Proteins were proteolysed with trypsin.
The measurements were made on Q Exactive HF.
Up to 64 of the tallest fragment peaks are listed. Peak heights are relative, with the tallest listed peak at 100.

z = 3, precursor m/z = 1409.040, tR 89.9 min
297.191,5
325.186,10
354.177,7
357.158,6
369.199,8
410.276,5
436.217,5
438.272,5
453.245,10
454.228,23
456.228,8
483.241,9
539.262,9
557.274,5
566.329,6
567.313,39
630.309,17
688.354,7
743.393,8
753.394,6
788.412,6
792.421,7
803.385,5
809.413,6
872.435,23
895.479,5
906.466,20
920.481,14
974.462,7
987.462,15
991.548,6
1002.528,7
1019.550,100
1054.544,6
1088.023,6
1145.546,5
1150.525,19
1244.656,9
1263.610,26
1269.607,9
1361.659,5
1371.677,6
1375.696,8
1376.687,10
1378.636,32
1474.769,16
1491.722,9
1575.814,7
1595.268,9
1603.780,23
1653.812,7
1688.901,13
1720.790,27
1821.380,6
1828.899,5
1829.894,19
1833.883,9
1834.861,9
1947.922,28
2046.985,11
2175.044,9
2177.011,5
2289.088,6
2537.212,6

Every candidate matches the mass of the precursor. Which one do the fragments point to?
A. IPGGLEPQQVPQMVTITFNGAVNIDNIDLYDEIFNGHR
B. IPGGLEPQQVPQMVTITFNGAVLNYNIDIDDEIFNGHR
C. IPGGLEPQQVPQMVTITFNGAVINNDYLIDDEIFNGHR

A: IPGGLEPQQVPQMVTITFNGAVNIDNIDLYDEIFNGHR. b and y ions matched to peaks: 33 for A, 28 for B and 29 for C.

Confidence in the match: 85%
Other possibilities: PIGGLEPQQVPQMVTITFNGAVNIDNIDLYDEIFNGHR (10%)
Assigned peaks for the first candidate: 297.191 [a4] | 325.186 [b4] | 354.177 [internal-PQQ] | 357.158 [internal-PQM] | 369.199 [y3] | 410.276 [a5] | 438.272 [b5] | 453.245 [internal-PQQV] | 454.228 [internal-PGGLE] | 456.228 [internal-VPQM] | 483.241 [y4] | 557.274 [internal-PQMVT] | 567.313 [b6] | 630.309 [y5] | 743.393 [y6] | 792.421 [b8] | 803.385 [y13(2+)] | 872.435 [y7] | 920.481 [b9] | 974.462 [y16(2+)] | 987.462 [y8] | 1002.528 [b10-17] | 1019.550 [b10] | 1088.023 [y19(2+)] | 1150.525 [y9] | 1244.656 [b12] | 1263.610 [y10] | 1375.696 [b13] | 1378.636 [y11] | 1474.769 [b14] | 1491.722 [y12] | 1575.814 [b15] | 1595.268 [y28-17(2+)] | 1603.780 [y28(2+)] | 1688.901 [b16] | 1720.790 [y14] | 1821.380 [y32-17(2+)] | 1829.894 [y32(2+)] | 1833.883 [y15] | 1947.922 [y16] | 2046.985 [y17] | 2175.044 [y19] | 2289.088 [y20] | 2537.212 [y22]